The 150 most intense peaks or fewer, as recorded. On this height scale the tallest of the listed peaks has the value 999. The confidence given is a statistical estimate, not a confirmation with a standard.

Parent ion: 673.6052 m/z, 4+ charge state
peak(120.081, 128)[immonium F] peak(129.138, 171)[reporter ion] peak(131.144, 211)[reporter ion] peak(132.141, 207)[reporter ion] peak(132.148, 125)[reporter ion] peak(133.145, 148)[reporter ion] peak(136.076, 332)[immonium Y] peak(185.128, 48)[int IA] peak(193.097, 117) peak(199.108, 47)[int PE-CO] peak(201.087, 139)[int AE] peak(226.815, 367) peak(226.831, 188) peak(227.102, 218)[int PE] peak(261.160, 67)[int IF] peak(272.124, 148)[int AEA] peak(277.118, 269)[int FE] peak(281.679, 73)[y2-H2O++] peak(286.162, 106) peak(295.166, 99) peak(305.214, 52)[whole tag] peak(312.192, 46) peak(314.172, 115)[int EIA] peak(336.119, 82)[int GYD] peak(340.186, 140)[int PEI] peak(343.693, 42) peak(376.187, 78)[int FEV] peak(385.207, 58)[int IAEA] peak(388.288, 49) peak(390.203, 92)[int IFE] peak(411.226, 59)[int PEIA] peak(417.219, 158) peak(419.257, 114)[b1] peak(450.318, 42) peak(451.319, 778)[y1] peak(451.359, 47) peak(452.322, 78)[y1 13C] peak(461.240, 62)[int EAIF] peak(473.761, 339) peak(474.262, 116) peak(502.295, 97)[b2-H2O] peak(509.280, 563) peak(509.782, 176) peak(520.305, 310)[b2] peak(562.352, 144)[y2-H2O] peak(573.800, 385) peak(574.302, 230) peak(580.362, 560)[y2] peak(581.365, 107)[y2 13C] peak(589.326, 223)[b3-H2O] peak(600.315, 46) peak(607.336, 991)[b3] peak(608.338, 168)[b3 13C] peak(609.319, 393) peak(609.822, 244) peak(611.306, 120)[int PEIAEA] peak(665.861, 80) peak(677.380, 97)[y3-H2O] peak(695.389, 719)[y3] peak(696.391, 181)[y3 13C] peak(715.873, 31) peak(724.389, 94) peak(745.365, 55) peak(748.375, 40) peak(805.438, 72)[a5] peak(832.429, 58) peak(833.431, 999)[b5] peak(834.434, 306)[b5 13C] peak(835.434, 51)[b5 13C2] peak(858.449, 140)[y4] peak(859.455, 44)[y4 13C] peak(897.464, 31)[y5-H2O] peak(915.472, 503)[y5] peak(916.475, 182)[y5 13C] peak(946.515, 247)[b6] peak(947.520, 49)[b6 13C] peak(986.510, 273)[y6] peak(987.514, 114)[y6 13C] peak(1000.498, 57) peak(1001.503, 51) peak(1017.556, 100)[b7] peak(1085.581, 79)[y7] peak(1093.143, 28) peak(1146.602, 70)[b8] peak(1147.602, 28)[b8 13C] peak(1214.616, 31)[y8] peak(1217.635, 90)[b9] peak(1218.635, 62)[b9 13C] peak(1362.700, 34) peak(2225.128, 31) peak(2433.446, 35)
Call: (tmtpro)-NTSPEIAEAIFEVAGYDEK(tmtpro) 99%
Molecular formula: C108[13C]14H189N23[15N]4O40
Error: -0.7 ppm
Observed mass: 2690.392 Da
Residues whose order the peaks leave open: P4-E5, I10-F11

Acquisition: Proteins were proteolysed with trypsin. Tandem mass spectra were obtained on Orbitrap Fusion Lumos.